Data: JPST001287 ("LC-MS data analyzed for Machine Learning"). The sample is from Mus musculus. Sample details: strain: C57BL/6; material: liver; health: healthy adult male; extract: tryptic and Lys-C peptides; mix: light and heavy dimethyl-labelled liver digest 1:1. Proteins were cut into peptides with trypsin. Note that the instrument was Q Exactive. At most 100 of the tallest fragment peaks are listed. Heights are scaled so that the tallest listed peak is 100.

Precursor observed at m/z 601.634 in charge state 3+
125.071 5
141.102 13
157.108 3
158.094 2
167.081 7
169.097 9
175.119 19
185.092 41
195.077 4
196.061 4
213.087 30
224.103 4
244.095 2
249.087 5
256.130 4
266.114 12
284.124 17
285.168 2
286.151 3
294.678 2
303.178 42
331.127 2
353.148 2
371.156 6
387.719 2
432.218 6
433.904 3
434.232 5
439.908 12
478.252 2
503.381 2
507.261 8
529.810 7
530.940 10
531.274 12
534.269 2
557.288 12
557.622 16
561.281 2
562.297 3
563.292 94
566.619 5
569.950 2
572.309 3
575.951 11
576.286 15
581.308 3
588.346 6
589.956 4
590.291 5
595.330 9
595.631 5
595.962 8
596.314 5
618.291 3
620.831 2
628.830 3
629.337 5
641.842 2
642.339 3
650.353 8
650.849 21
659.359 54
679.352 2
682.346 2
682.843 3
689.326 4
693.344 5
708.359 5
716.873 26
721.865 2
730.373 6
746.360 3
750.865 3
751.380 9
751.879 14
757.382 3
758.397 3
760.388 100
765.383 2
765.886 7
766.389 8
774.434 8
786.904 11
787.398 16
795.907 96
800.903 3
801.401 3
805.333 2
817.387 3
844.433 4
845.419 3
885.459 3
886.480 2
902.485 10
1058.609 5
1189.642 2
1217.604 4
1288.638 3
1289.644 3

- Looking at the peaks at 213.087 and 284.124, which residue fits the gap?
  The match is alanine (A): gap 71.037, residue mass 71.037.

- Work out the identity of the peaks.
  y1 +R 175.119
y2 +Q 303.178
y3 +E 432.218
y4 +K[+28.0313] 588.346
y4++ 294.678
y5++ +W 387.719
y6 +Q 902.485
y7 +K[+28.0313] 1058.609
y7++ 529.810
y8 +M 1189.642
y8++ 595.330
y9++ +Q 659.359
y10++ +D 716.873
y11++ +S 760.388
y11+++ 507.261
y12++ +A 795.907
y12+++ 530.940
y13++ +P 844.433
y13+++ 563.292
b2 +DP 213.087
b3 +A 284.124
b4 +S 371.156
b12++ 750.865
y1-H2O 157.108
y1-NH3 158.094
y2-H2O 285.168
y2-NH3 286.151
y6-NH3 885.459
y9-H2O++ 650.353
y9-NH3++ 650.849
y10-NH3++ 708.359
y11-H2O++ 751.380
y11-NH3++ 751.879
y12-H2O++ 786.904
y12-NH3++ 787.398
b2-H2O 195.077
b3-H2O 266.114
b4-H2O 353.148
a2 185.092
a3 256.130
prec-H2O+++ 595.631
prec-NH3+++ 595.962
internal PA-CO 141.102
internal PA 169.097
internal DQ 244.095
internal SDQ 331.127
y12+++ M+1 531.274

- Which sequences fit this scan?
  DPASDQMK[+28.0313]QWK[+28.0313]EQR
Chance of being right: 90%
Lower-ranked matches: nothing close